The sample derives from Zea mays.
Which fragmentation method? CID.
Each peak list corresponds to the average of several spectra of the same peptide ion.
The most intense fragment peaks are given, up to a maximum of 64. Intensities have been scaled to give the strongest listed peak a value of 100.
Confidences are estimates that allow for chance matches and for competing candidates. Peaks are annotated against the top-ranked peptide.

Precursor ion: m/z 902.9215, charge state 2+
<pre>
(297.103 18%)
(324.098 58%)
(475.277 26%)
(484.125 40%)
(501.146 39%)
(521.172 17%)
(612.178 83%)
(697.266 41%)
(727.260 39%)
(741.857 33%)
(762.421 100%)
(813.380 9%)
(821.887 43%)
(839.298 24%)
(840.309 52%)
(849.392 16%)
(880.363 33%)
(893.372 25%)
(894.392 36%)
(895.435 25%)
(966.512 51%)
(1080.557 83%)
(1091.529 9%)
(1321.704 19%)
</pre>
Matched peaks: y4 at 475.277, y7 +SSL at 762.421, y9 +GF at 966.512, y10 +N at 1080.557, y12 +QI at 1321.704, b2 +YC(cam) at 324.098, b3 +C(cam) at 484.125, b4 +Q at 612.178, b6 +IN at 839.298, parent-17(2+) at 894.392
Assignment: YC(cam)C(cam)QINGFSSLNLTK (prob. 99%)
Modified residues: carbamidomethylation on C2 and carbamidomethylation on C3 | Molecular formula: C77H121N21O25S2 | Theoretical neutral mass: 1803.8284 Da | Share of listed intensity explained: 57% | Bonds covered: 7 of 14 | Residues the ladder does not order: Y1-C2, G7-F8, S9-L11, N12-K15